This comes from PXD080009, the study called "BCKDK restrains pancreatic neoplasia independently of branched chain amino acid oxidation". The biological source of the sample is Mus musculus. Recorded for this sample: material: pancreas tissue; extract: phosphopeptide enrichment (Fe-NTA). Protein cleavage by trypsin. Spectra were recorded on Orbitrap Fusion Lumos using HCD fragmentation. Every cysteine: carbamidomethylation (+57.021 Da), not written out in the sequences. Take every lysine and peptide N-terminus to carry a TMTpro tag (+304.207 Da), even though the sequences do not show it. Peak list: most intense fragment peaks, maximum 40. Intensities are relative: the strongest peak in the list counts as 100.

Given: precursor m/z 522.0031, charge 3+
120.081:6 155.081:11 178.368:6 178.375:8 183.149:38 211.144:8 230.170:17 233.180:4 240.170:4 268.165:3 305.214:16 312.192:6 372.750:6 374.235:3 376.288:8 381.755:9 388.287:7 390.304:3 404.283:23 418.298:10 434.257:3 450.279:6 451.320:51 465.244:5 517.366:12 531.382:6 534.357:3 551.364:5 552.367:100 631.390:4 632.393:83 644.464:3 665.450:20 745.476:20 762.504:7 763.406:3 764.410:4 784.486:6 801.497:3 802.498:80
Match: VLDLGPITK
Confidence: high, 99%
Modifications: only the fixed ones | Chemical formula: C60[13C]14H128N12[15N]4O19 | Monoisotopic mass: 1562.9893 Da | Precursor error: -1.2 ppm | Explained intensity: 82%
Peaks accounted for:
mz,ion
552.37,y2
632.39,b3
802.50,b5
451.32,y1
183.15,int(PI-CO)
404.28,b1
665.45,y3
745.48,b4
305.21,cleaved tag
517.37,b2
155.08,int(GP)
381.76,y4^2
376.29,a1
211.14,int(PI)
762.50,y4
784.49,b5-H2O
372.75,y4-H2O^2
312.19,int(PIT)
268.17,int(LGP)
534.36,y2-H2O